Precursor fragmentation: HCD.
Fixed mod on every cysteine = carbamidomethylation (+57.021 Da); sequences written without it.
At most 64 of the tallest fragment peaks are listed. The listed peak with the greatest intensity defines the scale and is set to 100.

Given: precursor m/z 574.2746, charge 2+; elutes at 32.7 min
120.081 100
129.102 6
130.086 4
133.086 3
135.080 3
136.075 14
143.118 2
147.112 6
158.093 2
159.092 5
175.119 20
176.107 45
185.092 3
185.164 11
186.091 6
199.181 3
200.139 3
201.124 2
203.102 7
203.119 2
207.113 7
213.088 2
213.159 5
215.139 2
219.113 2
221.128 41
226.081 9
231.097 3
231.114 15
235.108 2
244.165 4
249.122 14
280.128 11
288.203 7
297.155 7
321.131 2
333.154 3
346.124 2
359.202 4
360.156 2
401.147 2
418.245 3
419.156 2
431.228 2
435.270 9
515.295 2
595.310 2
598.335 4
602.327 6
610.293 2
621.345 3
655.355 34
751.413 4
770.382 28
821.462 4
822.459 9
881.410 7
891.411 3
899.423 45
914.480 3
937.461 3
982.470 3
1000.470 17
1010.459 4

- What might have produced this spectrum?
  FTEDGYFLR (near certain, 99%)

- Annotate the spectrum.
  immonium F (120.081), immonium Y (136.075), y1-NH3 (158.093), y1 (175.119), int. TE-CO (203.102), int. TE-H2O (213.088), a2 (221.128), int. TE (231.097), b2-H2O (231.114), b2 (249.122), y2 (288.203), int. TED (346.124), b3-H2O (360.156), y3-NH3 (418.245), y3 (435.270), y4 (598.335), y5 (655.355), y6 (770.382), y7-H2O (881.410), y7 (899.423), y8 (1000.470)

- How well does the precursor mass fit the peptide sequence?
  Error in ppm: +0.1 (calculated m/z 574.2746).

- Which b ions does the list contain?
  b2.

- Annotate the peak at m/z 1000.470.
  The peak at m/z 1000.470 is assigned to y8, which represents the last 8 residues (TEDGYFLR), charge 1+.